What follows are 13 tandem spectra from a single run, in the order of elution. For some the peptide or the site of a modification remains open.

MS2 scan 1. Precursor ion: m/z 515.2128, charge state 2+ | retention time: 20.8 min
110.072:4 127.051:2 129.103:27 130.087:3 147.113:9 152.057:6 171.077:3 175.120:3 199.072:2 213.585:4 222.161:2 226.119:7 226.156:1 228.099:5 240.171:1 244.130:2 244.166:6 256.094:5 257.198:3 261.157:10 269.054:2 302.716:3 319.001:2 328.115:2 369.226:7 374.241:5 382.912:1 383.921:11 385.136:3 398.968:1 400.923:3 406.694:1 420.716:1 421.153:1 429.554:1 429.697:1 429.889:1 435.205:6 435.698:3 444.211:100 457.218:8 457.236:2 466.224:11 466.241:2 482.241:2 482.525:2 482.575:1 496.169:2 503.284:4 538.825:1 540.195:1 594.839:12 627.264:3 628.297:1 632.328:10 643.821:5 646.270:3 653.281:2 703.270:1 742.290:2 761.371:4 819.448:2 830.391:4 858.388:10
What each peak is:
| m/z | ion |
|---|---|
| 147.113 | y1 +K |
| 261.157 | y2 +N |
| 374.241 | y3 +L |
| 503.284 | y4 +E |
| 632.328 | y5 +E |
| 761.371 | y6 +E |
| 269.054 | b2 +TS(ph) |
| 129.103 | y1-18 |
| 130.087 | y1-17 |
| 244.130 | y2-17 |
| 830.391 | y7-98 |
| 171.077 | b2-98 |
| 466.224 | p-98(2+) |
Leading candidate: TS(ph)EEELNK (prob. 0.65); else T(ph)SEEELNK (prob. 0.35)
Too few site-determining ions to place the modification firmly.

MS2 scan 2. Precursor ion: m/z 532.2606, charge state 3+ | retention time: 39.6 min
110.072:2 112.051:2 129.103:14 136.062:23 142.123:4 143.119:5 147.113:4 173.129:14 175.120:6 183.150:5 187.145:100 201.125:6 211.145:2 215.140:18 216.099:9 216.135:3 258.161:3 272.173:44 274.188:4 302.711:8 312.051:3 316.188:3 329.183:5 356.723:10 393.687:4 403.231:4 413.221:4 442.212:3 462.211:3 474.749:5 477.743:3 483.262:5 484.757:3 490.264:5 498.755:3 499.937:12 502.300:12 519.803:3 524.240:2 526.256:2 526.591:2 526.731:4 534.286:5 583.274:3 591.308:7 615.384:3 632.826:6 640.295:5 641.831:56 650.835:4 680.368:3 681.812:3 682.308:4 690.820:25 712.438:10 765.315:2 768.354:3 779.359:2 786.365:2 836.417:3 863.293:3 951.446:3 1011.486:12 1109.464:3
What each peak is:
| m/z | ion |
|---|---|
| 175.120 | y1 +R |
| 272.173 | y2 +P |
| 682.308 | y5 +SRS(ph) |
| 779.359 | y6 +P |
| 462.211 | y8(2+) +GS |
| 526.731 | y9(2+) +E |
| 583.274 | y10(2+) +L |
| 640.295 | y11(2+) +N |
| 690.820 | y12(2+) +T |
| 215.140 | b2 +TI |
| 316.188 | b3 +T |
| 413.221 | y8-98(2+) |
| 477.743 | y9-98(2+) |
| 534.286 | y10-98(2+) |
| 591.308 | y11-98(2+) |
| 641.831 | y12-98(2+) |
| 681.812 | y12-18(2+) |
| 187.145 | a2 |
| 526.256 | p-18(3+) |
| 216.099 | int. TN |
| 329.183 | int. ITN |
| 526.591 | p-18(3+) 13C |
Leading candidate: TITNLEGSPSRS(ph)PR (prob. 0.90); else TITNLEGSPS(ph)RSPR (prob. 0.05)
Too few site-determining ions to place the modification firmly.

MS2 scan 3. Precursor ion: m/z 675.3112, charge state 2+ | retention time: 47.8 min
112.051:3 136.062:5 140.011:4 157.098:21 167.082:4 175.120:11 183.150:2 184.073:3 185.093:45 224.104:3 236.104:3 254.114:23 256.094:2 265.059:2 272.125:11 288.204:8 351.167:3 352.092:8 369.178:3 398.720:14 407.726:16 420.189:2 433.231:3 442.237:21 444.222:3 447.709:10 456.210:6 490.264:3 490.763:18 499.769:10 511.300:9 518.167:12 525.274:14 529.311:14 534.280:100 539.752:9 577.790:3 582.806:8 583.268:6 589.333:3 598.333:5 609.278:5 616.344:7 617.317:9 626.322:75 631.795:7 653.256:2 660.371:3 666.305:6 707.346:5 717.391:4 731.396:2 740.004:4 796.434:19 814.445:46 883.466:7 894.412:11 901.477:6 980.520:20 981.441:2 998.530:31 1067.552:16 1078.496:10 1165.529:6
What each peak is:
| m/z | ion |
|---|---|
| 175.120 | y1 +R |
| 288.204 | y2 +L |
| 529.311 | y5 +PGS |
| 616.344 | y6 +S |
| 717.391 | y7 +T |
| 814.445 | y8 +P |
| 407.726 | y8(2+) |
| 981.441 | y9 +S(ph) |
| 1078.496 | y10 +P |
| 539.752 | y10(2+) |
| 1165.529 | y11 +S |
| 583.268 | y11(2+) |
| 631.795 | y12(2+) +P |
| 185.093 | b2 +SP |
| 272.125 | b3 +S |
| 369.178 | b4 +P |
| 511.300 | y5-18 |
| 598.333 | y6-18 |
| 796.434 | y8-18 |
| 398.720 | y8-18(2+) |
| 883.466 | y9-98 |
| 442.237 | y9-98(2+) |
| 980.520 | y10-98 |
| 490.763 | y10-98(2+) |
| 1067.552 | y11-98 |
| 534.280 | y11-98(2+) |
| 582.806 | y12-98(2+) |
| 167.082 | b2-18 |
| 254.114 | b3-18 |
| 351.167 | b4-18 |
| 518.167 | b5-18 |
| 157.098 | a2 |
| 626.322 | p-98(2+) |
| 666.305 | p-18(2+) |
| 265.059 | int. PS(ph) |
| 352.092 | int. SPS(ph) |
Leading candidate: SPSPS(ph)PTSPGSLR (prob. 0.85); else SPSPSPTS(ph)PGSLR (prob. 0.05)
Too few site-determining ions to place the modification firmly.

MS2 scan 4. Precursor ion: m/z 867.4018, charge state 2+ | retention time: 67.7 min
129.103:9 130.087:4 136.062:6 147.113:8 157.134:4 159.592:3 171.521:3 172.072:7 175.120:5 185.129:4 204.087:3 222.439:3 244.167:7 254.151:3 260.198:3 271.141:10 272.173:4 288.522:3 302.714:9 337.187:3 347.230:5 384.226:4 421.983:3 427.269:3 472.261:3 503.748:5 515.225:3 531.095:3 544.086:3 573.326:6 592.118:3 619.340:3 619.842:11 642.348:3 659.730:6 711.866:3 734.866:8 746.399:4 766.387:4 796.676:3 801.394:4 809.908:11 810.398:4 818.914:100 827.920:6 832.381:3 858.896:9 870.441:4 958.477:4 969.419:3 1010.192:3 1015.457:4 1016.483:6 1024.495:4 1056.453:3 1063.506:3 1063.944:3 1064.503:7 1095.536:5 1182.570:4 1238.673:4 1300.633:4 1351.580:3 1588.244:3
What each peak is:
| m/z | ion |
|---|---|
| 147.113 | y1 +K |
| 260.198 | y2 +I |
| 347.230 | y3 +S |
| 573.326 | y5 +PE |
| 172.072 | b2 +GN |
| 271.141 | b3 +V |
| 384.226 | b4 +L |
| 766.387 | b8 |
| 129.103 | y1-18 |
| 130.087 | y1-17 |
| 642.348 | y6-98 |
| 870.441 | y8-98 |
| 1063.506 | b11-98 |
| 858.896 | p-17(2+) |
Leading candidate: GNVLASHSPMS(ph)PESIK (prob. 0.98)

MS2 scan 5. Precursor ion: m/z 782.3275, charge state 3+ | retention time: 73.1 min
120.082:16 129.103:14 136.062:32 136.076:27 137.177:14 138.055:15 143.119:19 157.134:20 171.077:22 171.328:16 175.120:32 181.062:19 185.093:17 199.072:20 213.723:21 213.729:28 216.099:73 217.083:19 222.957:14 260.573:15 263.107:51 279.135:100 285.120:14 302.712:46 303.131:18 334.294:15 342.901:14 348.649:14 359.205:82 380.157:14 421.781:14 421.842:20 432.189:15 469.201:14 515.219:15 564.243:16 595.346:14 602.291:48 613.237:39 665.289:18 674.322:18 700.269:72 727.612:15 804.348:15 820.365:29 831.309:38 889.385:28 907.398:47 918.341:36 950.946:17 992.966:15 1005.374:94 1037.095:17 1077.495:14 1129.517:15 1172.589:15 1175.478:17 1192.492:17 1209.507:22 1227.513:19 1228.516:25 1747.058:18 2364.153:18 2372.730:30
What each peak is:
| m/z | ion |
|---|---|
| 175.120 | y1 +R |
| 359.205 | y3 +PS |
| 613.237 | y5 +SS(ph) |
| 700.269 | y6 +S |
| 831.309 | y7 +M |
| 918.341 | y8 +S |
| 1005.374 | y9 +S |
| 1175.478 | y11 +GI |
| 216.099 | b2 +SQ |
| 303.131 | b3 +S |
| 564.243 | b5 +FN |
| 665.289 | b6 +T |
| 1227.513 | b12 |
| 602.291 | y6-98 |
| 820.365 | y8-98 |
| 907.398 | y9-98 |
| 1077.495 | y11-98 |
| 199.072 | b2-17 |
| 285.120 | b3-18 |
| 432.189 | b4-18 |
| 1209.507 | b12-18 |
| 185.093 | int. PS |
| 217.083 | int. TD |
| 120.082 | imm. F |
| 1228.516 | b12 13C |
Leading candidate: SQSFNTDTTTSGISSMSSS(ph)PSR (prob. 0.85); else SQSFNTDTTTSGISSMSS(ph)SPSR (prob. 0.10)
Too few site-determining ions to place the modification firmly.

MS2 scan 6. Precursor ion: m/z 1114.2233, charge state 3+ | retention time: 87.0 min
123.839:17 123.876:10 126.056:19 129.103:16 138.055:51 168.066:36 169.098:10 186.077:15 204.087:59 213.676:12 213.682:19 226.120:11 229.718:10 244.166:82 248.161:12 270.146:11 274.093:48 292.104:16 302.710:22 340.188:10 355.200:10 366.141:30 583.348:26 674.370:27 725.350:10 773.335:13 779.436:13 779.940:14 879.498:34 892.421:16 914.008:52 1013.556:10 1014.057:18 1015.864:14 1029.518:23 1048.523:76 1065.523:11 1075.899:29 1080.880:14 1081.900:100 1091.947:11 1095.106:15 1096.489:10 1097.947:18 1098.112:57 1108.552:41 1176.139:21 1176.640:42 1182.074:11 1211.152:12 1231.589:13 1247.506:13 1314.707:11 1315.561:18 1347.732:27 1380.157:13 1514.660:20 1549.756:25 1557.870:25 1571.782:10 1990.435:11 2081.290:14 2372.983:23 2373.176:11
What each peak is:
| m/z | ion |
|---|---|
| 244.166 | y2 +PK |
| 583.348 | y5 +PLE |
| 879.498 | y8 +PAQ |
| 1347.732 | y12 |
| 674.370 | y12(2+) |
| 1557.870 | y14 +PL |
| 779.436 | y14(2+) |
| 914.008 | y17(2+) +PAT |
| 1013.556 | y19(2+) +AQ |
| 1176.139 | y22(2+) +PID |
| 1571.782 | y30(2+) |
| 1315.561 | b13 |
| 1514.660 | b15 +AQ |
| 1231.589 | b24(2+) |
| 129.103 | y1-18 |
| 355.200 | y3-18 |
| 892.421 | b10-98 |
| 1108.552 | p-17(3+) |
| 270.146 | int. PAT |
| 340.188 | int. PLE |
| 779.940 | y14(2+) 13C |
| 1014.057 | y19(2+) 13C |
| 1176.640 | y22(2+) 13C |
Leading candidate: TPGPPSAQSS(ph)PIDAQPATPLPQKDPAQPLEPK (prob. 0.40); else T(ph)PGPPSAQSSPIDAQPATPLPQKDPAQPLEPK (prob. 0.20); else TPGPPSAQS(ph)SPIDAQPATPLPQKDPAQPLEPK (prob. 0.15); else TPGPPS(ph)AQSSPIDAQPATPLPQKDPAQPLEPK (prob. 0.10)
Too few site-determining ions to place the modification firmly.

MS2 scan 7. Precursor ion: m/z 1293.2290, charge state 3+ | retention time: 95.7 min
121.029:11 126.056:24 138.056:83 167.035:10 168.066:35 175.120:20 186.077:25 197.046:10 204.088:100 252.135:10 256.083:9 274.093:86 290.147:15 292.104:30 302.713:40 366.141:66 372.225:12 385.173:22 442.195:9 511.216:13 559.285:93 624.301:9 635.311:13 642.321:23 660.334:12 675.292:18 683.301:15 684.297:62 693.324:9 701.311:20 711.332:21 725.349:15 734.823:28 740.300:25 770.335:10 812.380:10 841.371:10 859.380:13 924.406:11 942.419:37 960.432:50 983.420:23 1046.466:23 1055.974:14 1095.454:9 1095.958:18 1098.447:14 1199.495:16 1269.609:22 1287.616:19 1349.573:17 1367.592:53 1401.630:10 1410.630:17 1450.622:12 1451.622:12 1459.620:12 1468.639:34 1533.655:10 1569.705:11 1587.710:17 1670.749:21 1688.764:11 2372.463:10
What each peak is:
| m/z | ion |
|---|---|
| 175.120 | y1 +R |
| 290.147 | y2 +D |
| 559.285 | y5 +PAT |
| 740.300 | y6 +T(ph) |
| 983.420 | y9 +GSV |
| 1098.447 | y10 +D |
| 1199.495 | y11 +T |
| 1367.592 | y13 +PA |
| 684.297 | y13(2+) |
| 1468.639 | y14 +T |
| 734.823 | y14(2+) |
| 1095.454 | y21(2+) |
| 1459.620 | y29(2+) |
| 701.311 | b8 |
| 859.380 | b10 +SA |
| 960.432 | b11 +T |
| 1401.630 | b16 |
| 1587.710 | b18 +SV |
| 1688.764 | b19 +T |
| 642.321 | y6-98 |
| 1269.609 | y13-98 |
| 1349.573 | y13-18 |
| 635.311 | y13-98(2+) |
| 675.292 | y13-18(2+) |
| 1450.622 | y14-18 |
| 1451.622 | y14-17 |
| 1046.466 | y21-98(2+) |
| 1410.630 | y29-98(2+) |
| 683.301 | b8-18 |
| 770.335 | b9-18 |
| 841.371 | b10-18 |
| 942.419 | b11-18 |
| 1569.705 | b18-18 |
| 1670.749 | b19-18 |
| 385.173 | int. PATD |
| 442.195 | int. PATDG |
| 1095.958 | y21(2+) 13C |
Leading candidate: SATPATDGSATPATDGSVTPATDGS(ph)ITPATDGSVT(ph)PATDR (prob. 0.40); else SATPATDGSATPATDGSVTPAT(ph)DGSITPATDGSVT(ph)PATDR (prob. 0.40); else SATPATDGSATPATDGSVTPATDGS(ph)ITPATDGS(ph)VTPATDR (prob. 0.05); else SATPATDGSATPATDGSVTPAT(ph)DGSITPATDGS(ph)VTPATDR (prob. 0.05)
Too few site-determining ions to place the modification firmly.

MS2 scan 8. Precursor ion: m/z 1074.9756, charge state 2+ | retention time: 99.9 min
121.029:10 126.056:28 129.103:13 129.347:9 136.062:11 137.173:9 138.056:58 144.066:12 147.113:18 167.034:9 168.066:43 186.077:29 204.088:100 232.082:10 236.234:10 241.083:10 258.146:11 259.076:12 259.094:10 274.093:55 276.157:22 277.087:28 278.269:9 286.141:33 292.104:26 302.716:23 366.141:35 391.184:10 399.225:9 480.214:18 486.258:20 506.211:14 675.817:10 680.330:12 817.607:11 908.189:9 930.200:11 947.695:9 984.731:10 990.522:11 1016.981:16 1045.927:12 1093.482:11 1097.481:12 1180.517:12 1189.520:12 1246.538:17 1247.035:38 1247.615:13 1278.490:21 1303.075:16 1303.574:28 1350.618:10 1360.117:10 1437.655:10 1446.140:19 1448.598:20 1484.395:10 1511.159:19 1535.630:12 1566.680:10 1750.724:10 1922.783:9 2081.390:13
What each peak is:
| m/z | ion |
|---|---|
| 147.113 | y1 +K |
| 480.214 | y4 +DSM |
| 680.330 | y6 +SL |
| 1278.490 | y11 |
| 1448.598 | y13 +GL |
| 1535.630 | y14 +S |
| 1750.724 | y16 +SQ |
| 286.141 | b3 +GDI |
| 399.225 | b4 +I |
| 486.258 | b5 +S |
| 129.103 | y1-18 |
| 1093.482 | y10-98 |
| 1180.517 | y11-98 |
| 1350.618 | y13-98 |
| 675.817 | y13-98(2+) |
| 1437.655 | y14-98 |
| 258.146 | a3 |
Leading candidate: GDIISQSGLSNS(ph)TESLDSMK (prob. 0.50); else GDIISQSGLSNST(ph)ESLDSMK (prob. 0.40); else GDIISQSGLS(ph)NSTESLDSMK (prob. 0.05)
Too few site-determining ions to place the modification firmly.

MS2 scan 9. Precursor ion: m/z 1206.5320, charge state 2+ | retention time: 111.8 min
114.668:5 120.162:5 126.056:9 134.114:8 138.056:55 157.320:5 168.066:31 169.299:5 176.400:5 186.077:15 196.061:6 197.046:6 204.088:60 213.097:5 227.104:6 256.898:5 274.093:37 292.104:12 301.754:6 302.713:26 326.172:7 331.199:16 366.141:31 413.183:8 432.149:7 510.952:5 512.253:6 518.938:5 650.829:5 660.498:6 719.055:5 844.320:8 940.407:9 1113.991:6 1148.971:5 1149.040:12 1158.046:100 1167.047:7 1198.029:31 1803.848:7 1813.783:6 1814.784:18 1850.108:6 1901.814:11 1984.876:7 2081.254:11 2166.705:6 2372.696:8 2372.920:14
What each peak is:
| m/z | ion |
|---|---|
| 331.199 | y3 +PSK |
| 1813.783 | y16 |
| 413.183 | b3 +WPE |
| 512.253 | b4 +V |
| 940.407 | b8 |
| 1198.029 | p-17(2+) |
Leading candidate: WPEVSPEDTQSLSLSEES(ph)PSK (prob. 0.75); else WPEVSPEDTQSLSLS(ph)EESPSK (prob. 0.10)
Too few site-determining ions to place the modification firmly.

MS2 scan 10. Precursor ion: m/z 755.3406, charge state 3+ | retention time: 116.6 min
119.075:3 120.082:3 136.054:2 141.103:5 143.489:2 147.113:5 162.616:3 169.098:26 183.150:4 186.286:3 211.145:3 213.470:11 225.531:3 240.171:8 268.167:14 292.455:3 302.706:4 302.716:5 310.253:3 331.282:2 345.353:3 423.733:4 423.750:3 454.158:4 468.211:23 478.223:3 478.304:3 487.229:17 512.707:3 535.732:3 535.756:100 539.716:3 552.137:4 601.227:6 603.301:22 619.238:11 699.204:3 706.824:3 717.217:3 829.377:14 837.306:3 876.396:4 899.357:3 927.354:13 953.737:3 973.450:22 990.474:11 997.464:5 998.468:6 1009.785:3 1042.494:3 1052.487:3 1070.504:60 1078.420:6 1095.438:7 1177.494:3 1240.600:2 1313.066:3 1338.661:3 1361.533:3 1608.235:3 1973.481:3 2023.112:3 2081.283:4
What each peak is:
| m/z | ion |
|---|---|
| 147.113 | y1 +K |
| 603.301 | y5 |
| 876.396 | y8 +GTD |
| 973.450 | y9 +P |
| 487.229 | y9(2+) |
| 1070.504 | y10 +P |
| 535.756 | y10(2+) |
| 1240.600 | y12 +AV |
| 717.217 | b6 |
| 927.354 | b8 +PI |
| 1095.438 | b10 +PA |
| 478.223 | y9-18(2+) |
| 1052.487 | y10-18 |
| 552.137 | b5-18 |
| 619.238 | b6-98 |
| 699.204 | b6-18 |
| 829.377 | b8-98 |
| 997.464 | b10-98 |
| 899.357 | a8 |
| 141.103 | int. PA-28 |
| 169.098 | int. PA |
| 183.150 | int. PI-28 |
| 211.145 | int. PI |
| 268.167 | int. PAV |
| 468.211 | int. PPGTD |
| 478.304 | int. PIPAV |
| 120.082 | imm. F |
| 998.468 | b10-98 13C |
Leading candidate: ES(ph)GTDFPIPAVPPGTDPETEK (prob. 0.65); else ESGT(ph)DFPIPAVPPGTDPETEK (prob. 0.25)
Too few site-determining ions to place the modification firmly.

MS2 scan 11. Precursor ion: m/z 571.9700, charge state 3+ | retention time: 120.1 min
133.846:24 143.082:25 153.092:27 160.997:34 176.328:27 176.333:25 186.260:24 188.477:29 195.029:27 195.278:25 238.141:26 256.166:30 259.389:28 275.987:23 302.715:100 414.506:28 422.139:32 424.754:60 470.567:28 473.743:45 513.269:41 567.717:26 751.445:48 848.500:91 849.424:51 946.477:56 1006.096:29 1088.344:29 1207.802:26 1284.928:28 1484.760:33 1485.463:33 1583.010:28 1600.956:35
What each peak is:
| m/z | ion |
|---|---|
| 849.424 | y7 |
| 946.477 | y8 +P |
| 473.743 | y8(2+) |
| 143.082 | b2 +AA |
| 256.166 | b3 +L |
| 751.445 | y7-98 |
| 848.500 | y8-98 |
| 424.754 | y8-98(2+) |
| 513.269 | int. PSLTN |
Leading candidate: AALPSLTNPPSLS(ph)PIR (prob. 0.85); else AALPSLTNPPS(ph)LSPIR (prob. 0.05)
Too few site-determining ions to place the modification firmly.

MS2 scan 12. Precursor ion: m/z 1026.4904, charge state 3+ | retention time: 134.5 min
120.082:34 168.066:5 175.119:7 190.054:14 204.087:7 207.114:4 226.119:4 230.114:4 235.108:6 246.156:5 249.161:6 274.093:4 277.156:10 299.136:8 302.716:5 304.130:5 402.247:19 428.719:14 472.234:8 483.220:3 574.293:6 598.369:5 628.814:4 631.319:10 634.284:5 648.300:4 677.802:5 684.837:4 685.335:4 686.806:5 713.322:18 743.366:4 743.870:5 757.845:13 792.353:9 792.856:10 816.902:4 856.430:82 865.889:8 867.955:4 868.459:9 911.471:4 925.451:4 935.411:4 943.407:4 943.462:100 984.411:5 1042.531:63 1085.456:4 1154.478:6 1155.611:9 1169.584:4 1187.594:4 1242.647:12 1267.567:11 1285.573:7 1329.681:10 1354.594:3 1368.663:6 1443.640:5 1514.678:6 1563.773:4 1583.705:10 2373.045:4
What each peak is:
| m/z | ion |
|---|---|
| 175.119 | y1 +R |
| 246.156 | y2 +A |
| 402.247 | y4 +GV |
| 574.293 | y6 +GD |
| 631.319 | y7 +G |
| 856.430 | y9 +PQ |
| 428.719 | y9(2+) |
| 943.462 | y10 +S |
| 472.234 | y10(2+) |
| 1042.531 | y11 +V |
| 1155.611 | y12 +L |
| 1242.647 | y13 +S |
| 1329.681 | y14 +S |
| 1563.773 | y16 +SF |
| 277.156 | b2 +IY |
| 984.411 | b8 |
| 1085.456 | b9 +T |
| 1285.573 | b11 +SI |
| 1443.640 | b13 +SA |
| 1514.678 | b14 +A |
| 925.451 | y10-18 |
| 1154.478 | b10-18 |
| 1187.594 | b11-98 |
| 1267.567 | b11-18 |
| 1354.594 | b12-18 |
| 1583.705 | b15-18 |
| 249.161 | a2 |
| 207.114 | int. SF-28 |
| 226.119 | int. PQ |
| 230.114 | int. SAA |
| 235.108 | int. SF |
| 120.082 | imm. F |
Leading candidate: IYIDS(ph)PTNTSISAASFSSLVSPQGGDGVAR (prob. 0.90); else IY(ph)IDSPTNTSISAASFSSLVSPQGGDGVAR (prob. 0.05)
Too few site-determining ions to place the modification firmly.

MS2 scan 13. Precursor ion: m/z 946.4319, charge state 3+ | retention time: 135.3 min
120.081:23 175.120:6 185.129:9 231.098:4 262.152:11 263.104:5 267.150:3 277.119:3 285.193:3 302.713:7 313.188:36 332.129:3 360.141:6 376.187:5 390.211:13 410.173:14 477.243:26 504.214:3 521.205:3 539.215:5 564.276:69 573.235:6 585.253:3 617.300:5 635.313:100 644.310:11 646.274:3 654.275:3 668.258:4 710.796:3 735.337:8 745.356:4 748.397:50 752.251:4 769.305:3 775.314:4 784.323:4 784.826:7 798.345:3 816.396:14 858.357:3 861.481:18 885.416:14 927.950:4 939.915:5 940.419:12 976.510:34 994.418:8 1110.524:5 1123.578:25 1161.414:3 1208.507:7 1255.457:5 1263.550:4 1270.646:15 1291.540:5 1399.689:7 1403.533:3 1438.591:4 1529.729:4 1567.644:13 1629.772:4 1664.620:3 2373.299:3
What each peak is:
| m/z | ion |
|---|---|
| 175.120 | y1 +R |
| 262.152 | y2 +S |
| 390.211 | y3 +Q |
| 477.243 | y4 +S |
| 564.276 | y5 +S |
| 635.313 | y6 +A |
| 748.397 | y7 +I |
| 861.481 | y8 +L |
| 976.510 | y9 +D |
| 1123.578 | y10 +F |
| 1270.646 | y11 +F |
| 1399.689 | y12 +E |
| 1629.772 | y14 +TE |
| 927.950 | y16(2+) +PQ |
| 185.129 | b2 +IA |
| 313.188 | b3 +Q |
| 644.310 | b6 +PSM(ox) |
| 745.356 | b7 +T |
| 816.396 | b8 +A |
| 1208.507 | b11 +S(ph)PQ |
| 1438.591 | b13 +TE |
| 1567.644 | b14 +E |
| 617.300 | y6-18 |
| 885.416 | b9-98 |
| 1110.524 | b11-98 |
| 1291.540 | b12-18 |
| 285.193 | a3 |
| 231.098 | int. TE |
| 263.104 | int. FD |
| 277.119 | int. EF |
| 332.129 | int. PSM(ox) |
| 360.141 | int. TEE |
| 376.187 | int. FDL |
| 410.173 | int. FFD |
| 504.214 | int. PSM(ox)TA |
| 539.215 | int. EFFD |
| 585.253 | int. PQTEE |
| 120.081 | imm. F |
Leading candidate: IAQPSM(ox)TAS(ph)PQTEEFFDLIASSQSR (prob. 0.99)

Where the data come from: This one is from Homo sapiens. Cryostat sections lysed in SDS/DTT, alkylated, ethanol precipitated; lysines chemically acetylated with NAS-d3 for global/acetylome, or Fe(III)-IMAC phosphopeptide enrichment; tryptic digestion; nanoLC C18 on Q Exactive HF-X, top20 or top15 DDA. Sample conditions: material: brain tissue, perirhinal cortex; clinical group: Alzheimer's disease (Braak stage III-IV); extract: Fe(III)-IMAC phosphopeptide enrichment. Cleaved with trypsin. Fragmentation type: HCD.